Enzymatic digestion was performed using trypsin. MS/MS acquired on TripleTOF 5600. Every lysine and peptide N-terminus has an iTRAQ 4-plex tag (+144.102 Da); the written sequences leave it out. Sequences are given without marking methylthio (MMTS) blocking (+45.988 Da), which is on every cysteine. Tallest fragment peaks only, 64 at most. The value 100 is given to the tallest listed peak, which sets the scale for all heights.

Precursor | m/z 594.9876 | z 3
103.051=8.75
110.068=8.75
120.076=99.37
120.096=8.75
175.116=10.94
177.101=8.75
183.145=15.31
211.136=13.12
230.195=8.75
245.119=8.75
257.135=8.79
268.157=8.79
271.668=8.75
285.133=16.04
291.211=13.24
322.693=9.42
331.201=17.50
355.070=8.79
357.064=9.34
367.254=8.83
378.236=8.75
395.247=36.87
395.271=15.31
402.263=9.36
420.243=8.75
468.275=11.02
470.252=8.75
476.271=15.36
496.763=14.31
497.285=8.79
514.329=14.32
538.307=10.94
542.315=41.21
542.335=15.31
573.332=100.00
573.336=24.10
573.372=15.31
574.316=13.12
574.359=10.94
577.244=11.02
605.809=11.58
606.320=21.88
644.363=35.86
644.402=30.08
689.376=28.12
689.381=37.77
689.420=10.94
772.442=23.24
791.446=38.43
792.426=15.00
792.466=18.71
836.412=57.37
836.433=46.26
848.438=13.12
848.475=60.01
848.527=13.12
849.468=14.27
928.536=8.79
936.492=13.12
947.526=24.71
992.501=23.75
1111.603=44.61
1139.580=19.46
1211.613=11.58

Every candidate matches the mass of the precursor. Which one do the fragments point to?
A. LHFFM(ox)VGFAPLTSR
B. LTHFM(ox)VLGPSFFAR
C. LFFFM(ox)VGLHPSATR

Option: A; peptide: LHFFM(ox)VGFAPLTSR. The counts of b and y ions that match are 16 for A, 2 for B and 1 for C.

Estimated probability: 99%
Peaks accounted for: 175.116 y1 | 230.195 a1 | 271.668 b3^2+ | 322.693 y6^2+ | 367.254 a2 | 395.247 b2 | 496.763 b7^2+ | 514.329 a3 | 542.315 b3 | 573.336 y5 | 605.809 b9^2+ | 644.363 y6 | 689.381 b4 | 791.446 y7 | 836.433 b5 | 848.475 y8 | 947.526 y9 | 992.501 b7 | 1139.580 b8